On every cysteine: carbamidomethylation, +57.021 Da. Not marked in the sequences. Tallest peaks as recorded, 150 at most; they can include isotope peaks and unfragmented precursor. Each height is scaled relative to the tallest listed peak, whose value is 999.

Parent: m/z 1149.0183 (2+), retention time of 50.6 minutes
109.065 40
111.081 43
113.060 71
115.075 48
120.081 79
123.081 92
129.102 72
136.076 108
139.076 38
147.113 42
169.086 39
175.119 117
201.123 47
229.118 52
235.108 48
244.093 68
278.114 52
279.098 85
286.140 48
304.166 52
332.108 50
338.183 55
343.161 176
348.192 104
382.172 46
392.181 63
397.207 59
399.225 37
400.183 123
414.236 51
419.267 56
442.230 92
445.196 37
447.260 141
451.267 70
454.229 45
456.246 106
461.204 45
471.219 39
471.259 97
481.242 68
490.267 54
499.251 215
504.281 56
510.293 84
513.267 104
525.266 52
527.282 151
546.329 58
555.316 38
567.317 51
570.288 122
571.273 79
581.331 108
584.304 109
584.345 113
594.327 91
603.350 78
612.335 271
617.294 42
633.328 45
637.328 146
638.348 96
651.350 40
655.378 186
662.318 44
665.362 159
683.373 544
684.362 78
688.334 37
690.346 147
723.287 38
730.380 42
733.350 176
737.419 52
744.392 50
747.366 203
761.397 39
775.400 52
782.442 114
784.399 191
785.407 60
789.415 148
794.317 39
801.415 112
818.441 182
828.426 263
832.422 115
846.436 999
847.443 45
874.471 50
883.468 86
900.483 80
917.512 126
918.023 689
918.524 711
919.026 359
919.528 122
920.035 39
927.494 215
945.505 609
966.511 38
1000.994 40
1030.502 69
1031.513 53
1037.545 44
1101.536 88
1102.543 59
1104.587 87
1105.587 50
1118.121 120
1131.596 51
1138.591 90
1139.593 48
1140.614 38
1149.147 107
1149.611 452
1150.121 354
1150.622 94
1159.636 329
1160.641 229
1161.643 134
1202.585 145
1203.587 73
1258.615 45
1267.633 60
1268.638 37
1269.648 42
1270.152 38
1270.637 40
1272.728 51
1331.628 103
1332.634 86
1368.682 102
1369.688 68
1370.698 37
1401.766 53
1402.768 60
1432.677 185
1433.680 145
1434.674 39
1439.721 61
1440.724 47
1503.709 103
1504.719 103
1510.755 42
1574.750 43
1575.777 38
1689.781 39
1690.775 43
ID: YDLSEDAATETAM[Oxidation]VFGELYR, probability 0.90
Modified residues: oxidation on M13
Monoisotopic mass: 2296.0205 Da
Mass error: +0.7 ppm
Intensity explained: 19%
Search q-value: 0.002
Protein match: Chemical-damaging agent resistance protein C (C0Q91_13075, A0A2A2UKN1)
Organism: Streptomyces albidoflavus
Residues whose order the peaks leave open: Y1-D2, S4-E5, G16-E17
Fragment ions: 120.081 -> imm F, 136.076 -> imm Y, 175.119 -> y1, 279.098 -> b2, 338.183 -> y2, 392.181 -> b3, 451.267 -> y3, 461.204 -> b4-18, 637.328 -> y5, 723.287 -> b6, 784.399 -> y6, 785.407 -> y6 isotope, 794.317 -> b7, 883.468 -> y7, 1030.502 -> y8, 1031.513 -> y8 isotope, 1037.545 -> y9-64, 1101.536 -> y9, 1102.543 -> y9 isotope, 1138.591 -> y10-64, 1139.593 -> y10-64 isotope, 1202.585 -> y10, 1203.587 -> y10 isotope, 1267.633 -> y11-64, 1268.638 -> y11-64 isotope, 1269.648 -> y11-64 2nd isotope, 1331.628 -> y11, 1332.634 -> y11 isotope, 1368.682 -> y12-64, 1369.688 -> y12-64 isotope, 1370.698 -> y12-64 2nd isotope, 1432.677 -> y12, 1433.680 -> y12 isotope, 1434.674 -> y12 2nd isotope, 1439.721 -> y13-64, 1440.724 -> y13-64 isotope, 1503.709 -> y13, 1504.719 -> y13 isotope, 1510.755 -> y14-64, 1574.750 -> y14, 1689.781 -> y15, 1690.775 -> y15 isotope

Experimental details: Digestion was done with trypsin. Run on Orbitrap Exploris 480, fragmented with HCD.